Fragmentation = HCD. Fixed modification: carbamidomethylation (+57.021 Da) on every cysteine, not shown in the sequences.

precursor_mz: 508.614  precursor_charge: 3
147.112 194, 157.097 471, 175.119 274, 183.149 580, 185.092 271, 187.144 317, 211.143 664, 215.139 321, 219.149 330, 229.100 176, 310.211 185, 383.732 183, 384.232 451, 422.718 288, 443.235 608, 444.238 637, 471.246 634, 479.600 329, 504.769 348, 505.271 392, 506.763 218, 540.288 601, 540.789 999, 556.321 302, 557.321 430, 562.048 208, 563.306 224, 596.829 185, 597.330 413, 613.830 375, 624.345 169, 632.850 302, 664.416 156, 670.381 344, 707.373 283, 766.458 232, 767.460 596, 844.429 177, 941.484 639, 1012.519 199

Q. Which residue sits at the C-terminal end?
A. Lysine (K)

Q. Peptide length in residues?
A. It has 14 residues.

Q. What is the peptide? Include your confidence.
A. SPLTLAPHDFANIK
Conf.: confident, 99%

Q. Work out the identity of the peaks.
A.
147.112 y1
157.097 a2
185.092 b2
422.718 y7^2
471.246 y8^2
479.600 y13^3
506.763 y9^2
563.306 y10^2
613.830 y11^2
707.373 y6
844.429 y7
941.484 y8
1012.519 y9